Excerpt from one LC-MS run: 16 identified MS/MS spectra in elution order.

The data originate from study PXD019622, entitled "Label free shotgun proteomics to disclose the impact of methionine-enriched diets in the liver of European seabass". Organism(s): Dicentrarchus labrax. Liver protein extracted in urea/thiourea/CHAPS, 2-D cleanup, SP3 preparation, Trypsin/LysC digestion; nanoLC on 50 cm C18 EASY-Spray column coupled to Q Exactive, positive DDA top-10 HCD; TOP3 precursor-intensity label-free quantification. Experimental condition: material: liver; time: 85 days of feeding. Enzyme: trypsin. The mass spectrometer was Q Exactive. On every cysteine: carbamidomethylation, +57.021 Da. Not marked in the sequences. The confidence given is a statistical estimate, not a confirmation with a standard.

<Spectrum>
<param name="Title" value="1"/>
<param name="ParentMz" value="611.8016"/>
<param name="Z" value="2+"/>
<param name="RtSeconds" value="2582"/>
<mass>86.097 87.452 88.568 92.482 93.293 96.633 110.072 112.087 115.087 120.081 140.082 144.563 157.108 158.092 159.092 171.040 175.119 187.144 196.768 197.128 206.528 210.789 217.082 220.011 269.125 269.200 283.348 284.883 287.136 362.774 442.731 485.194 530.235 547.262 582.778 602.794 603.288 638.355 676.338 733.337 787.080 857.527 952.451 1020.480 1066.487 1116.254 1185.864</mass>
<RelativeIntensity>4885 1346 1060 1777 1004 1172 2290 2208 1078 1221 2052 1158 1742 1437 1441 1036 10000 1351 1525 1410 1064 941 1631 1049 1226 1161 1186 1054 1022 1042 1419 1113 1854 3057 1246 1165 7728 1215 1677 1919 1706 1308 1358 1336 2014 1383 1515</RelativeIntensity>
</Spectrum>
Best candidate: RNFEWVSER
How sure: 99%
Organism: Dicentrarchus labrax
Residues whose order the peaks leave open: F3-E4, V6-E8
Peak identities: 175.12 is y1 | 603.29 is precursor-NH3++ | 547.26 is b4 | 112.09 is imm. R-NH3 | 1066.49 is y8 | 733.34 is b5 | 530.24 is b4-NH3 | 157.11 is y1-H2O | 676.34 is y5 | 217.08 is int(SE) | 159.09 is imm. W | 158.09 is y1-NH3 | 952.45 is y7 | 120.08 is imm. F | 602.79 is precursor-H2O++ | 287.14 is y2-NH3

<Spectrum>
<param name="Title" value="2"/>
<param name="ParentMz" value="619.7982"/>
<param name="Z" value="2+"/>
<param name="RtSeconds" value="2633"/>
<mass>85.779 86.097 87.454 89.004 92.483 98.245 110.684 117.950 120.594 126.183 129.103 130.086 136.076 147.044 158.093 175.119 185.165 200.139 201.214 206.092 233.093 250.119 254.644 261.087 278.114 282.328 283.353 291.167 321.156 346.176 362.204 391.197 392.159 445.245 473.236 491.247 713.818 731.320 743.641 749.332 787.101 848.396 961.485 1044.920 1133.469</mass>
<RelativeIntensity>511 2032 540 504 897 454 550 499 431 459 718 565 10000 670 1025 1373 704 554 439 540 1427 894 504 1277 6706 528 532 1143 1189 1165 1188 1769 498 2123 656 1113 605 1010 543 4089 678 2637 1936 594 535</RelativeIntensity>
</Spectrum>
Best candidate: YNLVEEEAGSK
How sure: 99%
Organism: Dicentrarchus labrax
Residues whose order the peaks leave open: Y1-N2, G9-K11
Peak identities: 136.08 is imm. Y | 278.11 is b2 | 749.33 is y7 | 848.40 is y8 | 86.10 is imm. L/I | 961.49 is y9 | 391.20 is b3 | 261.09 is b2-NH3 | 362.20 is y4 | 291.17 is y3 | 491.25 is y5 | 731.32 is b6-NH3 | 250.12 is a2 | 129.10 is y1-H2O | 473.24 is b4-NH3 | 130.09 is y1-NH3

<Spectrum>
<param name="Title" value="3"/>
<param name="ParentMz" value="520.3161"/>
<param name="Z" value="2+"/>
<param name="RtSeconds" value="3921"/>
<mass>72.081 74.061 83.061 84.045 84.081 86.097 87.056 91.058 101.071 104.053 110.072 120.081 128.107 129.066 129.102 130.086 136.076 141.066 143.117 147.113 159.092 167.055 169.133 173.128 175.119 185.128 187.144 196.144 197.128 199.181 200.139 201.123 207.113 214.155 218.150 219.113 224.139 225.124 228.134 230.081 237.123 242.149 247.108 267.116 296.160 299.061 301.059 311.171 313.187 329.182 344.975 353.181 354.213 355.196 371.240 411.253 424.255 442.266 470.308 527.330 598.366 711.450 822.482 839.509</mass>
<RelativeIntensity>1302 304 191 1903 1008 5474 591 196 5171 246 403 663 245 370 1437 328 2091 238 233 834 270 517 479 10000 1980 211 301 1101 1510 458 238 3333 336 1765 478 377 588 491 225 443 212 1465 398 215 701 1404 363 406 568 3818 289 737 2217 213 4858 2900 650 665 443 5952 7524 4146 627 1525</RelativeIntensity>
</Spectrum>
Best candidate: SIQLAGVPVR
How sure: 99%
Organism: Dicentrarchus labrax
Residues whose order the peaks leave open: S1-I2, P8-V9
Peak identities: 173.13 is a2 | 598.37 is y6 | 527.33 is y5 | 86.10 is imm. L/I | 101.07 is imm. Q | 371.24 is y3 | 711.45 is y7 | 329.18 is b3 | 201.12 is b2 | 354.21 is y3-NH3 | 175.12 is y1 | 84.05 is imm. Q-NH3 | 214.16 is int(IQ-CO) | 839.51 is y8 | 197.13 is int(VP) | 242.15 is int(IQ) | 72.08 is imm. V | 442.27 is b4 | 424.26 is b4-H2O | 822.48 is y8-NH3 | 313.19 is int(QLA) | 169.13 is int(VP-CO) | 470.31 is y4 | 311.17 is b3-H2O | 129.07 is int(AG) | 228.13 is int(AGV) | 185.13 is int(LA)

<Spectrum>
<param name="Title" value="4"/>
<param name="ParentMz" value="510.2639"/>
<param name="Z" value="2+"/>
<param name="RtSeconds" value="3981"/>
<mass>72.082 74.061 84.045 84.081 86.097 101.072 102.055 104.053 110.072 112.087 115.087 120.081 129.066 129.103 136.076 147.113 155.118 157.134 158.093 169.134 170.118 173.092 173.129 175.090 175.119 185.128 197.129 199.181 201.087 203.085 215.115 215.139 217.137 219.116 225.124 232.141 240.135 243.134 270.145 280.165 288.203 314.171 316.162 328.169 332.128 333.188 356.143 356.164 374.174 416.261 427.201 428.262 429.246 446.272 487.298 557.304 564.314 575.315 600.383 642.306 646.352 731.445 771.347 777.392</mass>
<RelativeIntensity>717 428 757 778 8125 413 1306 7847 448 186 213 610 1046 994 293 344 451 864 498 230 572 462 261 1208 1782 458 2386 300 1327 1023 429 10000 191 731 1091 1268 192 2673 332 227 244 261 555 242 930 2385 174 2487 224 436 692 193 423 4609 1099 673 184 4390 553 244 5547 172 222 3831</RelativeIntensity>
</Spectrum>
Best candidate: EIMAELTGR
How sure: 99%
Organism: Dicentrarchus labrax
Residues whose order the peaks leave open: E1-I2
Peak identities: 215.14 is a2 | 86.10 is imm. L/I | 104.05 is imm. M | 646.35 is y6 | 446.27 is y4 | 575.32 is y5 | 777.39 is y7 | 243.13 is b2 | 356.16 is b3-H2O | 333.19 is y3 | 175.12 is y1 | 201.09 is int(AE) | 102.06 is a1 | 232.14 is y2 | 175.09 is int(MA-CO) | 225.12 is b2-H2O | 203.09 is int(MA) | 332.13 is int(MAE) | 84.05 is imm. E-H2O | 427.20 is b4-H2O | 557.30 is y5-H2O | 316.16 is y3-NH3 | 158.09 is y1-NH3 | 173.09 is int(AE-CO) | 215.12 is y2-NH3 | 74.06 is imm. T | 429.25 is y4-NH3 | 314.17 is int(AEL) | 374.17 is b3 | 428.26 is y4-H2O | 112.09 is imm. R-NH3

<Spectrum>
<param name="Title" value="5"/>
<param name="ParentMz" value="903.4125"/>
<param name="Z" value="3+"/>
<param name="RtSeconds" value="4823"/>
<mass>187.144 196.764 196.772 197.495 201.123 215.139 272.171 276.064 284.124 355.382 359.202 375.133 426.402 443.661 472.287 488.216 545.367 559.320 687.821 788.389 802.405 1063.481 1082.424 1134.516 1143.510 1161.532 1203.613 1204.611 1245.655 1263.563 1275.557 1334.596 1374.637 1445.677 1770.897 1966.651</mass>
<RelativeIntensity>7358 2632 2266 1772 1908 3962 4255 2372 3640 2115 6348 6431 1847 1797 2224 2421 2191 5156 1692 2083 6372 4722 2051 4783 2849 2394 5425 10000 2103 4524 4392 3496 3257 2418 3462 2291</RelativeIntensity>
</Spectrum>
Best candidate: TIVEATHMYDNVAEACTNESISPR
How sure: 99%
Organism: Dicentrarchus labrax
Residues whose order the peaks leave open: T1-I2, V3-D10, C16-T17, N18-E19, P23-R24
Peak identities: 187.14 is a2 | 802.41 is y7 | 359.20 is y3 | 559.32 is y5 | 1134.52 is y10 | 1063.48 is y9 | 1263.56 is y11 | 1275.56 is b11 | 272.17 is y2 | 215.14 is b2 | 1334.60 is y12 | 1374.64 is b12 | 1143.51 is b10-H2O | 1445.68 is b13 | 1161.53 is b10 | 472.29 is y4 | 201.12 is int(SI) | 687.82 is b12++

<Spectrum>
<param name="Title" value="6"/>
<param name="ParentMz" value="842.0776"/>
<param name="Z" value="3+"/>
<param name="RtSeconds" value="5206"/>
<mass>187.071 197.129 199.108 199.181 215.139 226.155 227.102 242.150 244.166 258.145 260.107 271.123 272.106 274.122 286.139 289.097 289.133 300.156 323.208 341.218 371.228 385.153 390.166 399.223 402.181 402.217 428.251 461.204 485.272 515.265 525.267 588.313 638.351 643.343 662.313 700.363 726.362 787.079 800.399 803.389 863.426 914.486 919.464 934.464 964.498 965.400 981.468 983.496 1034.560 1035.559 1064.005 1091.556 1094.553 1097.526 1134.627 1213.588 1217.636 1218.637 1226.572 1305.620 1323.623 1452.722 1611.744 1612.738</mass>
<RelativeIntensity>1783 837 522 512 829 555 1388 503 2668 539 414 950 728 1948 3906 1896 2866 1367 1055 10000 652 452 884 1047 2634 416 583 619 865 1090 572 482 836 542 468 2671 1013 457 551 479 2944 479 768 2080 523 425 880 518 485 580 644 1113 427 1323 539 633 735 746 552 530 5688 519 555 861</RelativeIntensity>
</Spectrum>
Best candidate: VGELCQLICKPEYAYGSAGSPPK
How sure: 99%
Organism: Dicentrarchus labrax
Residues whose order the peaks leave open: V1-E3, S17-A18, P22-K23
Peak identities: 341.22 is y3 | 1323.62 is y13 | 286.14 is b3 | 863.43 is y9 | 289.13 is int(CK) | 700.36 is y8 | 244.17 is y2 | 402.18 is int(LCQ) | 934.46 is y10 | 274.12 is int(LC) | 289.10 is int(CQ) | 187.07 is int(GE) | 227.10 is int(PE) | 300.16 is int(GEL) | 1097.53 is y11 | 515.27 is int(LCQL) | 323.21 is y3-H2O | 399.22 is b4 | 726.36 is y14++ | 390.17 is int(PEY) | 485.27 is y5 | 1612.74 is y15 isotope | 919.46 is y17++ | 371.23 is a4 | 461.20 is int(PEYA) | 428.25 is y4 | 226.16 is y2-H2O | 1611.74 is y15 | 1226.57 is y12 | 800.40 is b7 | 643.34 is y7 | 258.15 is a3 | 1305.62 is y13-H2O | 199.11 is int(PE-CO) | 983.50 is y18++ | 242.15 is int(QL) | 662.31 is y13++ | 402.22 is int(ICK)

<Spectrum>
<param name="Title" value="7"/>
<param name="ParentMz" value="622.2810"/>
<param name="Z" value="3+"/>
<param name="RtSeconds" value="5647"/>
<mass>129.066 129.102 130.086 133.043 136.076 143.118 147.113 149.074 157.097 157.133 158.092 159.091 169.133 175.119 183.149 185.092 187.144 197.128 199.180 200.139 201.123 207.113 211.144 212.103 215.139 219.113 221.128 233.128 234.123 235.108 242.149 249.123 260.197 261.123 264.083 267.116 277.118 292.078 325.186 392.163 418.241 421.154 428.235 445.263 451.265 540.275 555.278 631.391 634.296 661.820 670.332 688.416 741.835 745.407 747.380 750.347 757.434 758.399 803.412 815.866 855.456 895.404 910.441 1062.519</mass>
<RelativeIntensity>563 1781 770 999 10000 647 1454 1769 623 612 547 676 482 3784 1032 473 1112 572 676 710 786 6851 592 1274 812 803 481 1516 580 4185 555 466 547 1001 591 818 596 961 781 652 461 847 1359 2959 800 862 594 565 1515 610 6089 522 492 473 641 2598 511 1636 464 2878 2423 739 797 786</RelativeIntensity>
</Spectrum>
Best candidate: AYMCPYMQFIDGGRR
How sure: 90%
Organism: Dicentrarchus labrax
Residues whose order the peaks leave open: A1-Y2, P5-Y6, M7-D11, G12-R14
Peak identities: 136.08 is imm. Y | 207.11 is a2 | 670.33 is y11++ | 235.11 is b2 | 175.12 is y1 | 445.26 is y4 | 815.87 is y13++ | 750.35 is y12++ | 233.13 is int(PY-CO) | 428.24 is y4-NH3 | 261.12 is int(PY) | 133.04 is imm. C(cam) | 292.08 is int(MC) | 540.28 is y9++ | 421.15 is int(CPY) | 1062.52 is y9-NH3 | 392.16 is int(PYM) | 661.82 is y11-NH3++ | 264.08 is int(MC-CO) | 158.09 is y1-NH3 | 741.84 is y12-NH3++ | 803.41 is y7-NH3

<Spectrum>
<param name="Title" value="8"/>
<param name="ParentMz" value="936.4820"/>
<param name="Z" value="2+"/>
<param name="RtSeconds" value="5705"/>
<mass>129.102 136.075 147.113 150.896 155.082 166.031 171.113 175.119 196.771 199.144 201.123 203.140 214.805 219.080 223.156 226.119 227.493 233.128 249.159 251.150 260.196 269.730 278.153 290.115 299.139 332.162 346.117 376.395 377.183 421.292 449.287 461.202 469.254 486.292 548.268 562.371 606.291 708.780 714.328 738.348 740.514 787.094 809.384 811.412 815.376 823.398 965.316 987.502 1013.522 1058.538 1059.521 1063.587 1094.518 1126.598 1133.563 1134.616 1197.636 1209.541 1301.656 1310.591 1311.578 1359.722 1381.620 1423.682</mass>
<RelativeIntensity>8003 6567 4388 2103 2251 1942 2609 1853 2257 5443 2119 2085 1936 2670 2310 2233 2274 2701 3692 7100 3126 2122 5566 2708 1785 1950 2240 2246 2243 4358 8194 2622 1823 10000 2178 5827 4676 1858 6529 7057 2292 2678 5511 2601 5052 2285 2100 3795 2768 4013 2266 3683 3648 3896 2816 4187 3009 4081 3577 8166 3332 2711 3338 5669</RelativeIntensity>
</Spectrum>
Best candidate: VVIHLTDGLDAPYAEMK
How sure: 99%
Residues whose order the peaks leave open: I3-H4, G8-D10, P12-E15
Peak identities: 449.29 is b4 | 1310.59 is y12 | 129.10 is y1-H2O | 738.35 is y6 | 136.08 is imm. Y | 562.37 is b5 | 1423.68 is y13 | 278.15 is y2 | 809.38 is y7 | 199.14 is b2 | 147.11 is y1 | 421.29 is a4 | 1134.62 is b11 | 1209.54 is y11 | 1063.59 is b10 | 1094.52 is y10 | 461.20 is y4-NH3 | 332.16 is int(APY)

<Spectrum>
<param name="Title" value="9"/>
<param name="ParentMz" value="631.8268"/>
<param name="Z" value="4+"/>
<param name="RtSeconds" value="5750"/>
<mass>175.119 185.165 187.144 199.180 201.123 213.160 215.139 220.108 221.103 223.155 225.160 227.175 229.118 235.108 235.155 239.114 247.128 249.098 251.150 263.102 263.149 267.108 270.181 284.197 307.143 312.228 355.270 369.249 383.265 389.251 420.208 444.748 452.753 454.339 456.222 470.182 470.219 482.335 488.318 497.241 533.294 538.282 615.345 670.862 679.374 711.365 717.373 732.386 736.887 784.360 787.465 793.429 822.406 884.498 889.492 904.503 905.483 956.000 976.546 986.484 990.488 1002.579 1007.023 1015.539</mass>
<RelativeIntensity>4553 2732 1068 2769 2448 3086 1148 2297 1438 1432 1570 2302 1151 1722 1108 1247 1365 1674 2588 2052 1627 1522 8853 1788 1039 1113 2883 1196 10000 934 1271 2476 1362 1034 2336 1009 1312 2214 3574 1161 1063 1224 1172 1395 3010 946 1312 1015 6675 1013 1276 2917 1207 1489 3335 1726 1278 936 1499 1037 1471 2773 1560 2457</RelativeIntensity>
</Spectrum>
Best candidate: FDLHTTSHIDQLLDREDVTLR
How sure: 99%
Organism: Dicentrarchus labrax
Residues whose order the peaks leave open: F1-D2, L3-T5, S7-H8, L12-D14, E16-D17, T19-L20
Peak identities: 736.89 is y12++ | 175.12 is y1 | 488.32 is y4 | 679.37 is y11++ | 793.43 is y13++ | 444.75 is y7++ | 263.10 is b2 | 235.11 is a2 | 670.86 is y11-NH3++ | 470.22 is b8++ | 905.48 is y15++ | 615.35 is y10++ | 986.48 is y8-NH3 | 732.39 is y6 | 784.36 is b7-H2O | 956.00 is y16++ | 389.25 is y3

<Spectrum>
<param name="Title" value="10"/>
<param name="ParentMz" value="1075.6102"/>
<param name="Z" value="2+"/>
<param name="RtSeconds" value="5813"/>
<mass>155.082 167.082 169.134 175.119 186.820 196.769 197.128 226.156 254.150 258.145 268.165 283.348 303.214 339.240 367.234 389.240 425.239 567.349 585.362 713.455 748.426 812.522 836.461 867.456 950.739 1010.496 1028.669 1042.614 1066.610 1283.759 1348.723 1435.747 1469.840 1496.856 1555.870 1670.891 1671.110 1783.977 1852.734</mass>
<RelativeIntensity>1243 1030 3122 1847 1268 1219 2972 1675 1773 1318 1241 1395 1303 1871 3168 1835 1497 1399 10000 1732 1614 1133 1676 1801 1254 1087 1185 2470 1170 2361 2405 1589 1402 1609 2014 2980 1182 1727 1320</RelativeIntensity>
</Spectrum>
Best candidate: IGPVLDSNALQTEVKPVLEK
How sure: 99%
Residues whose order the peaks leave open: I1-P3, S7-A9, L10-Q11, T12-E13, P16-V17, L18-K20
Peak identities: 585.36 is y5 | 367.23 is b4 | 169.13 is int(PV-CO) | 1670.89 is y15 | 197.13 is int(PV) | 1042.61 is y9 | 1283.76 is y11 | 1555.87 is y14 | 339.24 is a4 | 389.24 is y3 | 867.46 is b9 | 254.15 is int(GPV) | 713.46 is y6 | 1783.98 is y16 | 226.16 is int(KP) | 425.24 is int(PVLD) | 567.35 is y5-H2O | 258.15 is y2-H2O | 155.08 is int(GP) | 268.17 is b3 | 1066.61 is precursor-H2O++ | 812.52 is y7

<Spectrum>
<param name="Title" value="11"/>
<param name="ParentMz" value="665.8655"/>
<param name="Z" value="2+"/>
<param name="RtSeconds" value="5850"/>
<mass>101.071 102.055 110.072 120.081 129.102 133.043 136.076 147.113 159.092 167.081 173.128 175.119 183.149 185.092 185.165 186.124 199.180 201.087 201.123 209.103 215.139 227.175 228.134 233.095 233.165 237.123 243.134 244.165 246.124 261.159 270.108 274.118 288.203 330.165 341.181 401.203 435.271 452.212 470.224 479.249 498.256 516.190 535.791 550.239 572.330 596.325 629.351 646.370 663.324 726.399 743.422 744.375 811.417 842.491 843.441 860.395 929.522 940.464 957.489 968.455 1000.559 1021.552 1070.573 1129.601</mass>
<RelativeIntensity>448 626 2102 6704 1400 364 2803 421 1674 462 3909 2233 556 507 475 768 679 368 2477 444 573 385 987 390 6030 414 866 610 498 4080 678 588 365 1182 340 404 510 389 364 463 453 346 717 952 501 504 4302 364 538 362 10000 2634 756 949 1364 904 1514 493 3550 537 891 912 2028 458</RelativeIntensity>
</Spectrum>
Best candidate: FLINVDGHFLR
How sure: 99%
Organism: Dicentrarchus labrax
Residues whose order the peaks leave open: F1-L2
Peak identities: 120.08 is imm. F | 233.17 is a2 | 629.35 is y5 | 261.16 is b2 | 957.49 is y8 | 744.38 is y6 | 175.12 is y1 | 110.07 is imm. H | 1070.57 is y9 | 843.44 is y7 | 228.13 is int(IN) | 535.79 is y9++ | 199.18 is int(LI-CO) | 435.27 is y3 | 572.33 is y4 | 940.46 is y8-NH3 | 479.25 is y8++ | 227.18 is int(LI) | 288.20 is y2

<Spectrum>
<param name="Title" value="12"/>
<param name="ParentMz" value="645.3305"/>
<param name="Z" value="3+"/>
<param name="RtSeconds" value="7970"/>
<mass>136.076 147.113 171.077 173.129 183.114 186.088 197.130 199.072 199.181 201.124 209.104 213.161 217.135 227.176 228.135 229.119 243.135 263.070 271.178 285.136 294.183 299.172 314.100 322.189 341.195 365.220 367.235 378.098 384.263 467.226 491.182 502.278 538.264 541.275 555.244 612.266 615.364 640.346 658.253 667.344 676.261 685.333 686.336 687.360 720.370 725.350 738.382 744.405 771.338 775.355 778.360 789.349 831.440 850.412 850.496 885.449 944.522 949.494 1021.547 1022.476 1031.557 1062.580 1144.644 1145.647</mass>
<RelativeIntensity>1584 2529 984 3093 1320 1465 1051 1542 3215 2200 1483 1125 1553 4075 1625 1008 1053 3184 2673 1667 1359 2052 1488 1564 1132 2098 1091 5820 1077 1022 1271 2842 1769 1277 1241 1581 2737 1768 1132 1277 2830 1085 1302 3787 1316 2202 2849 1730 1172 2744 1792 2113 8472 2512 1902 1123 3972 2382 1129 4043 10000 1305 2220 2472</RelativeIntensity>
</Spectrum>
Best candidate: M[+15.9949]DDLAGGLISLSELHAFK via the M+1 peak
How sure: 90%
Residues whose order the peaks leave open: M1-D2, A5-G7
Peak identities: 1031.56 is y9 | 831.44 is y7 | 378.10 is b3 | 227.18 is int(LI) | 944.52 is y8 | 199.18 is int(LI-CO) | 263.07 is b2 | 173.13 is int(IS-CO) | 502.28 is y4 | 676.26 is b7 | 615.36 is y5 | 147.11 is y1 | 1145.65 is y10 isotope | 1144.64 is y10 | 725.35 is b8-CH4SO | 201.12 is int(IS) | 789.35 is b8 | 365.22 is y3 | 299.17 is int(LAGG) | 744.41 is y6 | 228.14 is int(GGL) | 612.27 is b7-CH4SO | 322.19 is int(LHA) | 199.07 is b2-CH4SO | 314.10 is b3-CH4SO | 209.10 is int(HA) | 186.09 is int(AGG) | 294.18 is y2 | 183.11 is y3++ | 491.18 is b4 | 555.24 is b6-CH4SO | 771.34 is b8-H2O | 658.25 is b7-H2O | 243.14 is int(EL) | 467.23 is int(SELH) | 229.12 is int(DL)

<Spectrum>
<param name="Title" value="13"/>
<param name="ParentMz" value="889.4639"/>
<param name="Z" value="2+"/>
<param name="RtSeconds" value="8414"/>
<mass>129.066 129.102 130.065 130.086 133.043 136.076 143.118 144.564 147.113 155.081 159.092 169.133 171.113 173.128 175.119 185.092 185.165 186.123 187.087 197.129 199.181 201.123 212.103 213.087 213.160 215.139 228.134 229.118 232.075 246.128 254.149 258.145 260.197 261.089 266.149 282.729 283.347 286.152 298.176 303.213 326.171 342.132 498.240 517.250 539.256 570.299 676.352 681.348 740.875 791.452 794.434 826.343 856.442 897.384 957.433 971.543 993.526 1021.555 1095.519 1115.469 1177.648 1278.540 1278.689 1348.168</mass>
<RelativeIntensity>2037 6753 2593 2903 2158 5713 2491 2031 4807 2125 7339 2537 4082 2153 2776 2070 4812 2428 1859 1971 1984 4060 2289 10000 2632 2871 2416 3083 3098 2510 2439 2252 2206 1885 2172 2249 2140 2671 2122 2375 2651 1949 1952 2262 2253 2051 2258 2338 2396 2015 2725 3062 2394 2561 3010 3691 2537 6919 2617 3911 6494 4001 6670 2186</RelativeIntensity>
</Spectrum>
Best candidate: SSPDLTGVVQIYEELK
How sure: 99%
Residues whose order the peaks leave open: S1-L5, G7-V8, Y12-E14
Peak identities: 1021.56 is y8 | 129.10 is y1-H2O | 1278.69 is y11 | 1177.65 is y10 | 136.08 is imm. Y | 147.11 is y1 | 130.09 is y1-NH3 | 794.43 is y6 | 326.17 is int(PDL) | 856.44 is b9 | 681.35 is y5 | 258.15 is int(TGV) | 260.20 is y2

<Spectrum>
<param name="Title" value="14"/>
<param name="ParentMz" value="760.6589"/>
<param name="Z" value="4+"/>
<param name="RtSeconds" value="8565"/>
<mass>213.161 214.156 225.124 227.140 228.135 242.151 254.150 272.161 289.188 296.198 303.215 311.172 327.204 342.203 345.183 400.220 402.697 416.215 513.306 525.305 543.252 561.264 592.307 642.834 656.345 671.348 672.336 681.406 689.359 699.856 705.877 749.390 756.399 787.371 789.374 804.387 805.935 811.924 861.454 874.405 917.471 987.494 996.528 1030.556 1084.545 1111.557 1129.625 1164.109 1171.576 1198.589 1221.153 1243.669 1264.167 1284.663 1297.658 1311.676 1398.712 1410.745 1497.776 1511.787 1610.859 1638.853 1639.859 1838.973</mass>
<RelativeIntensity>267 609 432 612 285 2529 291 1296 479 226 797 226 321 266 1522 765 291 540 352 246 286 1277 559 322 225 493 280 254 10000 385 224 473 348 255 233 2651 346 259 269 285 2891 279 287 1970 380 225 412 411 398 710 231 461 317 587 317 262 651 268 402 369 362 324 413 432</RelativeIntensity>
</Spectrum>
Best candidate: SALQLSLSDWERPSLLNVLIDPSSDRK
How sure: 99%
Organism: Dicentrarchus labrax
Residues whose order the peaks leave open: S1-L3, S6-L7, S8-L16, S23-D25, R26-K27
Peak identities: 689.36 is y6 | 917.47 is y8 | 804.39 is y7 | 242.15 is int(LQ) | 1030.56 is y9 | 345.18 is y6++ | 272.16 is b3 | 303.22 is y2 | 400.22 is b4 | 214.16 is int(LQ-CO) | 592.31 is y5 | 671.35 is y6-H2O | 1243.67 is y11 | 1129.63 is y10 | 1164.11 is y20++ | 513.31 is b5 | 756.40 is precursor-NH3++++ | 327.20 is int(LNV) | 1264.17 is y22++ | 254.15 is b3-H2O | 402.70 is y7++ | 996.53 is b18-H2O++ | 543.25 is int(PSSDR) | 228.14 is int(LN) | 672.34 is y6-NH3 | 213.16 is int(VL) | 342.20 is int(LID) | 525.31 is int(PSLLN)

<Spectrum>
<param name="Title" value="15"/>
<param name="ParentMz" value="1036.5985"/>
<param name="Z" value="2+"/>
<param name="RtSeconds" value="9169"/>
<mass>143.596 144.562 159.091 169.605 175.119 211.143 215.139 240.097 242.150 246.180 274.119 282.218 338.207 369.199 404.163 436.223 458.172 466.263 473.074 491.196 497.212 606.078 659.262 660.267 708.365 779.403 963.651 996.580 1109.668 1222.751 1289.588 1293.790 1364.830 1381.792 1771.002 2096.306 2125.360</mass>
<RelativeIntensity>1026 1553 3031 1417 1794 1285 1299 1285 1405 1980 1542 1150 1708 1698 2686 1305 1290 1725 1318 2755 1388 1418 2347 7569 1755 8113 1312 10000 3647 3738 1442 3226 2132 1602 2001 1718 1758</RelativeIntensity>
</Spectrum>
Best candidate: [-17.0265]-QLIQQNAALLPALLQEIGR
How sure: 90%
Organism: Dicentrarchus labrax
Residues whose order the peaks leave open: Q1-I3, Q5-N6, P11-G18
Peak identities: 996.58 is y9 | 779.40 is b7 | 1222.75 is y11 | 1109.67 is y10 | 1293.79 is y12 | 1364.83 is y13 | 175.12 is y1 | 708.37 is b6 | 466.26 is b4 | 338.21 is b3 | 242.15 is int(IQ) | 211.14 is int(LP)

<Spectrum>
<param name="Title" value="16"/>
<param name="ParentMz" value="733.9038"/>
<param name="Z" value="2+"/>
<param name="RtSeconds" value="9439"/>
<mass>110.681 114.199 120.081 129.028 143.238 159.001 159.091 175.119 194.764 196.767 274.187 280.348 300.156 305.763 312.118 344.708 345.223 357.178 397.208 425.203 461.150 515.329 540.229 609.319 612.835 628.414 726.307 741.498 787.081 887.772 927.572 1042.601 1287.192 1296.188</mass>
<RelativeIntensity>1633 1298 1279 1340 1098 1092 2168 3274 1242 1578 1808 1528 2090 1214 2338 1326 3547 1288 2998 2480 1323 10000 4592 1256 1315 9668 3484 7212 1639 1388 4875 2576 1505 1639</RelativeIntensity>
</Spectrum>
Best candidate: [-17.0265]-QEALDWLLGLAVR
How sure: 99%
Organism: Dicentrarchus labrax
Residues whose order the peaks leave open: Q1-A3, G9-L10
Peak identities: 515.33 is y5 | 628.41 is y6 | 741.50 is y7 | 927.57 is y8 | 540.23 is b5 | 345.22 is y3 | 726.31 is b6 | 175.12 is y1 | 397.21 is a4 | 1042.60 is y9 | 425.20 is b4 | 312.12 is b3 | 159.09 is imm. W | 300.16 is int(ALD) | 274.19 is y2